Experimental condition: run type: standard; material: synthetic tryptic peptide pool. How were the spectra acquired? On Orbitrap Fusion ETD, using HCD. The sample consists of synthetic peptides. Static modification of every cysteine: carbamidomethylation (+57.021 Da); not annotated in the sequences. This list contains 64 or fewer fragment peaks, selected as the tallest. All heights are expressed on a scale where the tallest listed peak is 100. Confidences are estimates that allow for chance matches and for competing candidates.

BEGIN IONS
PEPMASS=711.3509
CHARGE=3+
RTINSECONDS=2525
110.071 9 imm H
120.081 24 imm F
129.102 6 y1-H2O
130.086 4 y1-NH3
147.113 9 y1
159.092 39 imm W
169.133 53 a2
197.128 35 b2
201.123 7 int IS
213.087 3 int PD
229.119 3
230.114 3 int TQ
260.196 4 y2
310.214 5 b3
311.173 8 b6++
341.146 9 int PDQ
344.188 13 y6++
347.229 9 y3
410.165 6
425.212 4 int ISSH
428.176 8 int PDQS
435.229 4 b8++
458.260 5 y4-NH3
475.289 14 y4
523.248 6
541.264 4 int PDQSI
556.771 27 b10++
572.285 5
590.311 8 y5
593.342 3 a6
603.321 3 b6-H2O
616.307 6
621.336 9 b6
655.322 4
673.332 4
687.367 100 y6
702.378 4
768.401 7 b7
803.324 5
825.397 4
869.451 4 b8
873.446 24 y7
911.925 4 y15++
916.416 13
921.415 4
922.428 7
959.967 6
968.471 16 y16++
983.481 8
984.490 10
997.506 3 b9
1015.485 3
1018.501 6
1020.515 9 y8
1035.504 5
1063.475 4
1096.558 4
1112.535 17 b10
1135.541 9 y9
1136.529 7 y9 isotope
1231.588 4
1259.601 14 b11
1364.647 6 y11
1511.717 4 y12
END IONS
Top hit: PVISSHFTQDFWPDQSIK
Probability correct: 0.99
PTMs: none; Chemical formula: C99H142N24O29; Mass error: -3.1 ppm; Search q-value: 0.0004; Measured neutral mass: 2131.031 Da; Cleavage: one end was not made by the enzyme; Order taken from the database: P1-V2, S4-H6